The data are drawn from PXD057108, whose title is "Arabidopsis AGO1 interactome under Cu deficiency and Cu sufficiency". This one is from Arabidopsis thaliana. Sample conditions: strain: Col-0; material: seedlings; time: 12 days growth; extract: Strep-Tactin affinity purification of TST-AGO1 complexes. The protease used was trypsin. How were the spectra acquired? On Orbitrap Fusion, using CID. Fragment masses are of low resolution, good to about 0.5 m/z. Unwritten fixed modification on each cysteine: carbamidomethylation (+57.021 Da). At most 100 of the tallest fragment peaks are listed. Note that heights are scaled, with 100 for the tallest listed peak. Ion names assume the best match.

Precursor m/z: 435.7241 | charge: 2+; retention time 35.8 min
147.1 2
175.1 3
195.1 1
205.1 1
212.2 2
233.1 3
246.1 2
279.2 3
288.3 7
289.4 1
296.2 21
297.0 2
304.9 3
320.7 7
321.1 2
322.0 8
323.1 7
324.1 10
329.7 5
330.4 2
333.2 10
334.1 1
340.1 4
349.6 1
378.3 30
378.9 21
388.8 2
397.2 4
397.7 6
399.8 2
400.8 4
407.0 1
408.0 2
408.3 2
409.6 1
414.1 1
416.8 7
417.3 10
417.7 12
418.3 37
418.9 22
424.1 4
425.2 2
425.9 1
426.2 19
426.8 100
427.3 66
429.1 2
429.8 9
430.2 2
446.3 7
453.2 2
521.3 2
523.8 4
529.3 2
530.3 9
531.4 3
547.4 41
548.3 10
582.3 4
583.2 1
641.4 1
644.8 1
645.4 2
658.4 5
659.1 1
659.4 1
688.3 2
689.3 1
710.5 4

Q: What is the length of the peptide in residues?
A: Number of residues: 7.

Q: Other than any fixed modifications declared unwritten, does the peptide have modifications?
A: No, nothing to report.

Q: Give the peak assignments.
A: y1 147.1, a2 296.2, b2 324.1, y3 333.2, a3 397.2, precursor-H2O++ 426.8, y4 446.3, y5-NH3 530.3, y5-NH3 isotope 531.4, y5 547.4, y5 isotope 548.3, y6 710.5

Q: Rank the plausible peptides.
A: CYTLSVK
Estimated confidence: confident, 99%
Runners-up: none

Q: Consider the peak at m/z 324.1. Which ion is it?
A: At m/z 324.1 the ion is b2, which denotes the first 2 residues (CY), charge 1+.

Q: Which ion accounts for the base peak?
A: m/z 426.8 is due to precursor-H2O++, that is, the whole peptide after loss of water.

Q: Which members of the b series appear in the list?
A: b2.